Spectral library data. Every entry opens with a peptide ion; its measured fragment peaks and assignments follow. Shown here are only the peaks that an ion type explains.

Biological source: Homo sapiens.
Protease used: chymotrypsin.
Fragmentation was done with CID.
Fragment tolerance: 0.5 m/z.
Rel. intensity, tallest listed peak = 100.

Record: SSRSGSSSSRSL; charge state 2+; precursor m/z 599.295
331.2 9 b3
490.2 32 b10²⁺
512.4 8 y10²⁺
533.9 28 b11²⁺
590.5 100 p-H2O²⁺
636.3 10 y6
649.3 6 b7
723.4 8 y7
736.4 8 b8
780.4 20 y8
823.4 9 b9
867.5 39 y9
868.5 8 y9 M+1
962.5 13 b10-NH3
Estimated confidence: 99%